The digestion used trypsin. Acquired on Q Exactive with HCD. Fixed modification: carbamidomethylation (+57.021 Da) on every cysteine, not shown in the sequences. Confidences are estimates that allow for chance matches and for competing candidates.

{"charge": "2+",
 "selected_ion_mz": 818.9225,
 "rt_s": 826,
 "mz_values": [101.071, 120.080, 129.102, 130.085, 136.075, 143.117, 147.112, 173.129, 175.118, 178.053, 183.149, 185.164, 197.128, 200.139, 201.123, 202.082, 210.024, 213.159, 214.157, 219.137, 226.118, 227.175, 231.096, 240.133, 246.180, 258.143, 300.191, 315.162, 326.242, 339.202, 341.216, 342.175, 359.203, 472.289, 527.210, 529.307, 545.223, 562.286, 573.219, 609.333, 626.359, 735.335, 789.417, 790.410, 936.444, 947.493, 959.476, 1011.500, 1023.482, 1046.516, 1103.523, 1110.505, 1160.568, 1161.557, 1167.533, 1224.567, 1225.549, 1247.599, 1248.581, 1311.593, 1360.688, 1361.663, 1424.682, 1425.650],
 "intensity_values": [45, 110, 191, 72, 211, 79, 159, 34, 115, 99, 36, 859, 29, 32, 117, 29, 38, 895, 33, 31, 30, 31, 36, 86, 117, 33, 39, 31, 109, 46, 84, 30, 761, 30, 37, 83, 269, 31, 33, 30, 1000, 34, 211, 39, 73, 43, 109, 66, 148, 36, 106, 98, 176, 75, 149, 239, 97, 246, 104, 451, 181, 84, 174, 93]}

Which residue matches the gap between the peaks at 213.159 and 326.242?
The spacing of 113.083 matches leucine or isoleucine (L/I), whose residue mass is 113.084.

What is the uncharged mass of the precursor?
Subtract 1.00728 from the m/z and multiply the result by 2: 1635.830 Da.

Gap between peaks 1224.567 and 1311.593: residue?
Delta = 87.026; match: serine (S) (residue mass 87.032).

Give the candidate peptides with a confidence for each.
IVLSGGSSM(+15.99)YPGLPSR (confidence 99%)

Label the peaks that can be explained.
{"136.075": "immonium Y", "173.129": "int LS-CO", "175.118": "y1", "185.164": "a2", "201.123": "int LS", "202.082": "int SGG", "213.159": "b2", "240.133": "int LSG-H2O", "258.143": "int LSG", "300.191": "int VLS", "315.162": "int LSGG", "326.242": "b3", "342.175": "y3-NH3", "359.203": "y3", "472.289": "y4", "529.307": "y5", "609.333": "y6-NH3", "626.359": "y6", "789.417": "y7", "936.444": "y8", "1023.482": "y9", "1046.516": "y10-CH4SO", "1110.505": "y10", "1160.568": "y12-CH4SO", "1167.533": "y11", "1224.567": "y12", "1247.599": "y13-CH4SO", "1311.593": "y13", "1360.688": "y14-CH4SO", "1424.682": "y14"}